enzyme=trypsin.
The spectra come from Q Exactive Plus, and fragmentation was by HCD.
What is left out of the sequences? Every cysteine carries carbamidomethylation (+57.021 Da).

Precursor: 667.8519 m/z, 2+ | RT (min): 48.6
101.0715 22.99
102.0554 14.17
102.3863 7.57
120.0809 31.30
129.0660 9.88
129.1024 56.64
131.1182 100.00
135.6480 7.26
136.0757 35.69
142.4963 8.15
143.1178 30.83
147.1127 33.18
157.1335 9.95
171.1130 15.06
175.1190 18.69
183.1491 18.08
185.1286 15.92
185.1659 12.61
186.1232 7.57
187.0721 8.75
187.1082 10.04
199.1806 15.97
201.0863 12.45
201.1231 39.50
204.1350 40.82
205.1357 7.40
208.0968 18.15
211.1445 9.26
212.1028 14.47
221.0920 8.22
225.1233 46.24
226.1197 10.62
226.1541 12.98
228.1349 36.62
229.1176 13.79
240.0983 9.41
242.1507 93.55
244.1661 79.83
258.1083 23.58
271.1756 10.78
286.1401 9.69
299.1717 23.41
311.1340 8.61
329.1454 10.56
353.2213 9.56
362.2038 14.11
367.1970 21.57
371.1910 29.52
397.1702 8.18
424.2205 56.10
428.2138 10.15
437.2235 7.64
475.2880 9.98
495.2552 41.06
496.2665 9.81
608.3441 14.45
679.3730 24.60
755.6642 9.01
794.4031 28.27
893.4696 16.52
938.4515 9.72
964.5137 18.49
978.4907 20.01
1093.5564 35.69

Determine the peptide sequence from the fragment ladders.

For the precursor at m/z 667.8519 in charge state 2+, the neutral mass is 1333.689 Da.

y series | from C-terminus | start H2O + H+ (19.018):
y1 147.1127: +128.0949 = K
y2 204.1350: +57.0223 = G
y3 367.1970: +163.0620 = Y
y4 424.2205: +57.0235 = G
y5 495.2552: +71.0347 = A
y6 608.3441: +113.0889 = L/I
y7 679.3730: +71.0289 = A
y8 794.4031: +115.0301 = D
y9 893.4696: +99.0665 = V
y10 964.5137: +71.0441 = A
y11 1093.5564: +129.0427 = E
Last y ion to MH+: 241.14 = maybe L/I + Q; order not shown

From a start of one proton (1.007), the b ions read from the N-terminal end:
b2 242.1507: +241.1434 = maybe L/I + Q; order not shown
b3 371.1910: +129.0403 = E

Partial sequence: <gap 241.1434>EAVDALAGYGK. Read L as L or I.

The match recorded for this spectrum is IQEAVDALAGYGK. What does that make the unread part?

IQ accounts for the 241.1434 gap (calc. 241.143).
Its calculated mass is 1333.688 Da, and the precursor gives 1333.689.

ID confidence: confident, 99%
What each peak is: 242.15 b2; 129.10 y1-H2O; 424.22 y4; 225.12 b2-NH3; 495.26 y5; 204.14 y2; 136.08 imm(Y); 1093.56 y11; 147.11 y1; 371.19 b3; 794.40 y8; 679.37 y7; 101.07 imm(Q); 367.20 y3; 964.51 y10; 893.47 y9; 608.34 y6; 102.06 imm(E); 329.15 internal QEA; 428.21 internal QEAV; 187.11 y2-NH3; 496.27 y5+i; 286.14 internal AVD; 311.13 internal QEA-H2O; 186.12 y2-H2O; 205.14 y2+i